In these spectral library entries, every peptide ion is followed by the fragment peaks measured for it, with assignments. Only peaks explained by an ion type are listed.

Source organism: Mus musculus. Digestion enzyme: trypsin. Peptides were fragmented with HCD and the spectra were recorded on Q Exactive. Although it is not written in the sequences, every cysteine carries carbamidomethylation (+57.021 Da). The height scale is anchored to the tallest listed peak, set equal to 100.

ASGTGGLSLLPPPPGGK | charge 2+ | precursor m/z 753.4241
129.1026  4 [y_1-H2O]
131.0818  4 [a_2]
141.0661  2 [b_2-H2O]
147.1131  3 [y_1]
159.0768  5 [b_2]
195.1130  3 [int PP]
198.0875  4 [b_3-H2O]
201.1238  2 [int LS]
204.1347  2 [y_2]
216.0981  3 [b_3]
261.1561  3 [y_3]
299.1353  2 [b_4-H2O]
317.1460  3 [b_4]
356.1559  2 [b_5-H2O]
358.2092  12 [y_4]
413.1786  4 [b_6-H2O]
431.1880  2 [b_6]
455.2658  27 [y_5]
516.2766  4 [a_7]
526.2631  7 [b_7-H2O]
544.2735  4 [b_7]
552.3150  24 [y_6]
613.2920  5 [b_8-H2O]
649.3679  100 [y_7]
716.3948  2 [a_9]
726.3806  8 [b_9-H2O]
744.3896  4 [b_9]
762.4523  12 [y_8]
839.4619  7 [b_10-H2O]
857.4738  4 [b_10]
875.5405  4 [y_9]
962.5680  16 [y_10]
1075.6539  3 [y_11]
1189.6959  6 [y_13]
Confidence in the match: very high, 99%

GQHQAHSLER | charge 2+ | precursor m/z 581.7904
84.0446  3 [imm. E-H2O]
110.0714  100 [imm. H]
112.0869  5 [imm. R-NH3]
158.0930  4 [a_2]
169.0608  16 [b_2-NH3]
175.1190  44 [y_1]
186.0871  15 [b_2]
209.1040  3 [int AH]
266.1244  32 [int QH]
304.1632  6 [y_2]
305.1353  35 [b_3-H2O]
306.1160  4 [b_3-NH3]
323.1454  38 [b_3]
337.1617  6 [int HQA]
411.7141  7 [y_7-H2O++]
412.2083  6 [y_7-NH3++]
417.2455  8 [y_3]
420.7198  7 [y_7++]
451.2049  20 [b_4]
480.2440  5 [y_8-H2O++]
489.2487  98 [y_8++]
494.7292  3 [b_9++]
504.2787  26 [y_4]
505.2161  4 [b_5-NH3]
522.2433  13 [b_5]
544.7679  8 [y_9-NH3++]
572.7828  11 [parent-H2O++]
573.2784  24 [parent-NH3++]
641.3379  38 [y_5]
659.3013  5 [b_6]
712.3740  68 [y_6]
822.4170  4 [y_7-H2O]
823.4097  7 [y_7-NH3]
840.4318  61 [y_7]
977.4915  22 [y_8]
988.4565  3 [b_9]
Confidence in the match: very high, 99%